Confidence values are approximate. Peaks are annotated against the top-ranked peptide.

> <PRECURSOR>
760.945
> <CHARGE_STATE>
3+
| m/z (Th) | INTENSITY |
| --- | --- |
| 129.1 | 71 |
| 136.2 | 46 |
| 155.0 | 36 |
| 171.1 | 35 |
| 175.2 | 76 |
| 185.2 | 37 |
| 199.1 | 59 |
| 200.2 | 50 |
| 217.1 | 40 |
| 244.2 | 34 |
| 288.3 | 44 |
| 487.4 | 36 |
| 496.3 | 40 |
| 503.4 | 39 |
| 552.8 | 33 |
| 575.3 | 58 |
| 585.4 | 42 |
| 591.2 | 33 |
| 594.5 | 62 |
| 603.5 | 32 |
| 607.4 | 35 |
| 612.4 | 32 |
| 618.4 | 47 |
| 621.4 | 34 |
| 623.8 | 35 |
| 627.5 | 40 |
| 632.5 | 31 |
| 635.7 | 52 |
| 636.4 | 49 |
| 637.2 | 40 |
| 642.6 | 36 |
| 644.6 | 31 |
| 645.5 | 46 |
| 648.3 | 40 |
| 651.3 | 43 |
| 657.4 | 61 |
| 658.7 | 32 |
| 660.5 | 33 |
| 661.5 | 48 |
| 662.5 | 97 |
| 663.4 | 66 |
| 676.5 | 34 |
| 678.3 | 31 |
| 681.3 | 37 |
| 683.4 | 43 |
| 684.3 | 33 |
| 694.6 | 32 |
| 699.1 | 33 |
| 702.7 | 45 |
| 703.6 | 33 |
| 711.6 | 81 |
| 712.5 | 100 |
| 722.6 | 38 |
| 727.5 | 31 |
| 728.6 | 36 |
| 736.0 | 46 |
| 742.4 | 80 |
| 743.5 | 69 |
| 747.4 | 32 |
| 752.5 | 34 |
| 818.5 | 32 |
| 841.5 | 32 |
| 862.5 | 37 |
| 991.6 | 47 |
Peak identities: 175.2: y1, 217.1: b2, 503.4: y4, 552.8: y9^2+, 603.5: y10^2+, 618.4: y5, 728.6: precursor-98^3+, 747.4: y6, 862.5: y7, 991.6: y8
Best hit: ESS(+79.97)ES(+79.97)TNT(+79.97)TIEDEDTKVR
Chance of being right: 15%
Other contenders: ESSES(+79.97)T(+79.97)NT(+79.97)TIEDEDTKVR - 10%; ESS(+79.97)ES(+79.97)TNTT(+79.97)IEDEDTKVR - 10%; ESS(+79.97)EST(+79.97)NT(+79.97)TIEDEDTKVR - 10%; other - 55%
Measured neutral mass: 2279.813 Da

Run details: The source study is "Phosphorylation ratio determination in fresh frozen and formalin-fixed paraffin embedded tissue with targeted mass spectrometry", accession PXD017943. The sample derives from Homo sapiens. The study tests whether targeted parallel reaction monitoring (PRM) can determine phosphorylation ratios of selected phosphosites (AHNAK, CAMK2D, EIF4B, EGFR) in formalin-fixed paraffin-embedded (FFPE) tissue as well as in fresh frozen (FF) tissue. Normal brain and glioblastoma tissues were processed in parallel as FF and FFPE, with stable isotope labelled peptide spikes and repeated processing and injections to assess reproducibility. The mass spectrometer used for acquisition was Orbitrap Fusion Lumos. MS2 resolution: low (0.5 m/z tolerance).